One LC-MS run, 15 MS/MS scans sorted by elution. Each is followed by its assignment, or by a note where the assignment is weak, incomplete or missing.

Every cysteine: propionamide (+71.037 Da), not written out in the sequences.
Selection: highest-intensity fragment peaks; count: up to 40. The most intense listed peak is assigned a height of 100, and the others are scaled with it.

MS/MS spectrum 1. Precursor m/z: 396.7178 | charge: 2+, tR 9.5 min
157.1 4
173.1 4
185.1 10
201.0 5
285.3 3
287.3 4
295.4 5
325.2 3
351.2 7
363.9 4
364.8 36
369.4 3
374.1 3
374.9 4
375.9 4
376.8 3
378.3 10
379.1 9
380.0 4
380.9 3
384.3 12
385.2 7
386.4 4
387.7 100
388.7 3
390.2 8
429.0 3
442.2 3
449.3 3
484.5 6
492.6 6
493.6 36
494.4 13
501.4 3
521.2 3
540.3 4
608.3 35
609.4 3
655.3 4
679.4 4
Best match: IASAVGM(ox)K (55%)
Fragment matches:
* 157.1 = a2
* 185.1 = b2
* 325.2 = b4-H2O
* 351.2 = y3
* 387.7 = prec-H2O++
* 442.2 = b5
* 521.2 = y5
* 608.3 = y6
* 609.4 = y6 M+1
* 679.4 = y7

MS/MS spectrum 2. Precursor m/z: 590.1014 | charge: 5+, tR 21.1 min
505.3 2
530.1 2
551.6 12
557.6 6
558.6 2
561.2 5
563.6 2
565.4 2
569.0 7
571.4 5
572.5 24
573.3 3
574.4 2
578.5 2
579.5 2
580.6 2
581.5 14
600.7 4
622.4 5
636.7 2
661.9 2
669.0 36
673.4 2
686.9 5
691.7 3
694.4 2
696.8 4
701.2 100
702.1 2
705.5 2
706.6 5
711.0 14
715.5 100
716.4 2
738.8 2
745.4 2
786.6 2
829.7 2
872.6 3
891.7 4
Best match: unknown

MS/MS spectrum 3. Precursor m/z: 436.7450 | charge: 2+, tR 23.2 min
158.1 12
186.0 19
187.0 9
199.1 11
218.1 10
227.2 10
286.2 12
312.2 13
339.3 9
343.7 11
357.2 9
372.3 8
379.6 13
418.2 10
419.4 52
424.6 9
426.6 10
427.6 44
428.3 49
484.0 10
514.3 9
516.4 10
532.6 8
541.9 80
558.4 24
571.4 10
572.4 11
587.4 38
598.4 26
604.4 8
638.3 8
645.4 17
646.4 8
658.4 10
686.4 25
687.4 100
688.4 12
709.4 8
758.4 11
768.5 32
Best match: EGQNILAK (70%)
Fragment matches:
* 218.1 = y2
* 343.7 = y6++
* 372.3 = y7++
* 427.6 = prec-H2O++
* 558.4 = y5
* 638.3 = b6-NH3
* 686.4 = y6
* 709.4 = b7-NH3

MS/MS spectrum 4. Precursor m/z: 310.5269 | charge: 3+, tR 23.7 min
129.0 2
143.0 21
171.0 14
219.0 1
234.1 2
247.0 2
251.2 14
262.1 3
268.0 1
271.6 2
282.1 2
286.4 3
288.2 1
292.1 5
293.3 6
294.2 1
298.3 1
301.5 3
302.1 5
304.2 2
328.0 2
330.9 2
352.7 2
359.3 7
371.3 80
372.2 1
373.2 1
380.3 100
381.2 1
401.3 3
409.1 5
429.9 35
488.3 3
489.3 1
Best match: IGIEKLEK (35%)
Fragment matches:
* 143.0 = a2
* 171.0 = b2
* 371.3 = y6-H2O++ or y3-H2O
* 380.3 = y6++

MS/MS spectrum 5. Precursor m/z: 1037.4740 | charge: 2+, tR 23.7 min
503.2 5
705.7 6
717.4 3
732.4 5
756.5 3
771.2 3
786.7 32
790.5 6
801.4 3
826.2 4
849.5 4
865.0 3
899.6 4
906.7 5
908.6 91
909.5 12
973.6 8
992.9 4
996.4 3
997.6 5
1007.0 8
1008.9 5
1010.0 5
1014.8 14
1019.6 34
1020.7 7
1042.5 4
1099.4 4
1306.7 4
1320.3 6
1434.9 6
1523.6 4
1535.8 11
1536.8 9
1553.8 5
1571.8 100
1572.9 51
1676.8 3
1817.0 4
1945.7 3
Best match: unassigned

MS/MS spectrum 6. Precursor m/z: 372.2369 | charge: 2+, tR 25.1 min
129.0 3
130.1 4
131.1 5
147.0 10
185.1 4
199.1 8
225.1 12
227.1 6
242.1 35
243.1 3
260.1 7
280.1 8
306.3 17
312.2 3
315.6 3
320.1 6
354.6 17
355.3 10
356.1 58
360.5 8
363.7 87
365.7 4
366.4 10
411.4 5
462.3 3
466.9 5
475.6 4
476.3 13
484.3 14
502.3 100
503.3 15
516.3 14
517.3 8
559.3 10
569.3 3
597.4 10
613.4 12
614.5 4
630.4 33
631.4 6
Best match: unassigned

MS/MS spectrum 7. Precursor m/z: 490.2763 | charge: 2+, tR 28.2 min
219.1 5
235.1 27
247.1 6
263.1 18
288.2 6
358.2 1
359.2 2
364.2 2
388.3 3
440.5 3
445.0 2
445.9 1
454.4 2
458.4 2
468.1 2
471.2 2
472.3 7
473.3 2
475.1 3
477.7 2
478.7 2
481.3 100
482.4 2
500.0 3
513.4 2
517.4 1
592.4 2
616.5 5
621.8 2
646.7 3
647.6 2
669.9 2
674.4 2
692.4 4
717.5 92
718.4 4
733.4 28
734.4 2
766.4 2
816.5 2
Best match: VYTEGAIVK (70%)
Fragment matches:
* 235.1 = a2
* 263.1 = b2
* 364.2 = b3
* 475.1 = b4-H2O
* 481.3 = prec-H2O++
* 616.5 = y6
* 717.5 = y7
* 718.4 = y7 M+1

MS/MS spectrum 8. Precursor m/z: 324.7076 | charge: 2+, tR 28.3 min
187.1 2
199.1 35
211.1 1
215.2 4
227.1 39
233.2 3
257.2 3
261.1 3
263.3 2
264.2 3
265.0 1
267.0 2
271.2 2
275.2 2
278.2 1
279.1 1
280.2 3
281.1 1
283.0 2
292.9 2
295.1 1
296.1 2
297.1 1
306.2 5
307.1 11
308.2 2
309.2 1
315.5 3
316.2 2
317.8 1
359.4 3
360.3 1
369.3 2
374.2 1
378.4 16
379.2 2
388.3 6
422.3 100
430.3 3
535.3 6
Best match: no reliable match

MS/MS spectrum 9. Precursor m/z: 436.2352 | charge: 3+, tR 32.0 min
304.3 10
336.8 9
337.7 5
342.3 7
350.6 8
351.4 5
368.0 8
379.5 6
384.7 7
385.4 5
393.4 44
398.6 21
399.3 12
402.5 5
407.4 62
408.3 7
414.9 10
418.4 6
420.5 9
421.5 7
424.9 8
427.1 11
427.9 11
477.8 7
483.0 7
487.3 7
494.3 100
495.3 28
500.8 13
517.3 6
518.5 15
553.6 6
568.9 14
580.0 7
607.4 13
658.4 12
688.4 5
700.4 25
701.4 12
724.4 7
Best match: LAHTNYLGYVR (55%)
Fragment matches:
* 304.3 = y5++ or b3-H2O
* 350.6 = b6++
* 407.4 = b7++
* 494.3 = y4
* 495.3 = y4 M+1
* 517.3 = b9++
* 607.4 = y5
* 700.4 = b6
* 701.4 = b6 M+1

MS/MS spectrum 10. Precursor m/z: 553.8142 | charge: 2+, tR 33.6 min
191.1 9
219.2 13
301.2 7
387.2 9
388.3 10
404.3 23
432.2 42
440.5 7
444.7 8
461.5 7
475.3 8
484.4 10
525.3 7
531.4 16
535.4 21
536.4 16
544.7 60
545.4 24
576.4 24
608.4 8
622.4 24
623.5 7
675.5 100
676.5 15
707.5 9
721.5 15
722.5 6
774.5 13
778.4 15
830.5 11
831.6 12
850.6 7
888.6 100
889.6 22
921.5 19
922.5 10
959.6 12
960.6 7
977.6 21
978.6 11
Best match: M(ox)KGQTILATK (95%)
Modified residues: oxidation on M1
Chemical formula: C47H87N13O15S
Residues whose order the peaks leave open: T5-I6, L7-T9
Fragment matches:
* 301.2 = y3-H2O
* 432.2 = y4
* 461.5 = b4
* 544.7 = prec-H2O++
* 675.5 = b6
* 676.5 = b6 M+1
* 774.5 = y7
* 831.6 = y8
* 959.6 = y9
* 960.6 = b9

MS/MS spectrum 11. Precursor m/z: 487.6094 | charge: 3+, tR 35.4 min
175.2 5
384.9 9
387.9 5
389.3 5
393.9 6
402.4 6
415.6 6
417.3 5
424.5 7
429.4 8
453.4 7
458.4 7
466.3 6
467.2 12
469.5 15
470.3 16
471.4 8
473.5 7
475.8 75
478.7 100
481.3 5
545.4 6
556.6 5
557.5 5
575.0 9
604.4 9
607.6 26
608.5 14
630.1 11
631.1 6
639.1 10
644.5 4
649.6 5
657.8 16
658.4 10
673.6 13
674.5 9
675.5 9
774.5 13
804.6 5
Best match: KIAAATTEAMNLVK (90%)
Modified residues: none
Chemical formula: C63H113N17O20S
Residues whose order the peaks leave open: K1-A3, A4-T6, E8-A9, N11-K14
Fragment matches:
* 384.9 = b8-H2O++
* 429.4 = b9++
* 453.4 = y8++
* 473.5 = y4
* 556.6 = b6
* 575.0 = y11++
* 604.4 = y5
* 804.6 = y7

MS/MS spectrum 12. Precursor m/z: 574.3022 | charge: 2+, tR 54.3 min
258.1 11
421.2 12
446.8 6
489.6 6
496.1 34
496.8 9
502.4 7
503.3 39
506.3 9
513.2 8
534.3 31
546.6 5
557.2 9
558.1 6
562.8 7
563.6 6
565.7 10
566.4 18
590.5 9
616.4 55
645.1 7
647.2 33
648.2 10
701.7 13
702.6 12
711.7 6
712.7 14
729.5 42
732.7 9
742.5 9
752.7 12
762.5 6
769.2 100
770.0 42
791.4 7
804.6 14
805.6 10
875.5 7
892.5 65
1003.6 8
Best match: unknown

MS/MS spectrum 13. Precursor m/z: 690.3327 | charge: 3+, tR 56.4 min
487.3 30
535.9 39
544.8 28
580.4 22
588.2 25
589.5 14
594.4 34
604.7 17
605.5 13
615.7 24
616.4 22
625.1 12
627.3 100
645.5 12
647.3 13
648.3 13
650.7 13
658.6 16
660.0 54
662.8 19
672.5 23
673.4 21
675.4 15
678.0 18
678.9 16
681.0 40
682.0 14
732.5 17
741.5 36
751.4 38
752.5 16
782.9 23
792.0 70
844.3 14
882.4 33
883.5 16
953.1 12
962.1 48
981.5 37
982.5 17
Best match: DRSAWASQSVVMYTPGWK (90%)
Modified residues: none
Chemical formula: C93H137N25O27S
Residues whose order the peaks leave open: D1-W5, A6-S7, Q8-V10, P15-W17
Fragment matches:
* 487.3 = y4
* 535.9 = b10-H2O++
* 544.8 = b10++
* 588.2 = y5 or a5
* 594.4 = b11++
* 616.4 = b5
* 648.3 = y11++
* 660.0 = b12++
* 741.5 = b13++
* 751.4 = y6
* 752.5 = y6 M+1
* 782.9 = b14-H2O++
* 792.0 = b14++
* 882.4 = y7
* 883.5 = y7 M+1
* 953.1 = b17-H2O++
* 962.1 = b17++
* 981.5 = y8
* 982.5 = y8 M+1

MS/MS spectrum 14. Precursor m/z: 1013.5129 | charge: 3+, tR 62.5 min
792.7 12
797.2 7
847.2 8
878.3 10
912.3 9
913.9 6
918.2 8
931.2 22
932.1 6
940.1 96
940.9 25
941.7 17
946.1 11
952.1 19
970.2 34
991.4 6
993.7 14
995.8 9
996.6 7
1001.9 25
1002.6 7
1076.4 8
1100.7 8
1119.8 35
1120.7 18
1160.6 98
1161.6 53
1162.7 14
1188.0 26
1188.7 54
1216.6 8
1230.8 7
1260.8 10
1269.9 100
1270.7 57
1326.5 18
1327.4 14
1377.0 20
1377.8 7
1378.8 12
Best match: no reliable match

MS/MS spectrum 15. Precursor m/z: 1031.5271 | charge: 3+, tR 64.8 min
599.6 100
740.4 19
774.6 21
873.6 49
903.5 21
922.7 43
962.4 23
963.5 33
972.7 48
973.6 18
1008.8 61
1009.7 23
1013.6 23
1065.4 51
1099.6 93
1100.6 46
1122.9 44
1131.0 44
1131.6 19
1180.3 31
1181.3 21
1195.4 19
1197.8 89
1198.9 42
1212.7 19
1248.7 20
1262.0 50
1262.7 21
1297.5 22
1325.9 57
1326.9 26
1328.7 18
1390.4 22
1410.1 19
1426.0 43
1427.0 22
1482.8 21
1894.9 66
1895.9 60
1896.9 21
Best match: not identified

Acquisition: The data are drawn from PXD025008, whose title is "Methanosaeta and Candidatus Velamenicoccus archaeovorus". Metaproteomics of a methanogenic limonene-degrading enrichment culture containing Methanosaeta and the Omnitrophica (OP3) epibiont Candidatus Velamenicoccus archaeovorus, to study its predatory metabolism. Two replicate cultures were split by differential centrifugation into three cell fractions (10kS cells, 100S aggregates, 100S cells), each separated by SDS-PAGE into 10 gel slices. Recorded for this sample: run type: fraction series; organism: Methanosaeta and Candidatus Velamenicoccus archaeovorus (enrichment culture); material: cells; medium: methanogenic medium with limonene as carbon source; fraction: gel slice 10. The enzyme used for digestion was trypsin. Which instrument and fragmentation? LTQ Orbitrap Velos and CID. Fragment masses are of low resolution, good to about 0.5 m/z.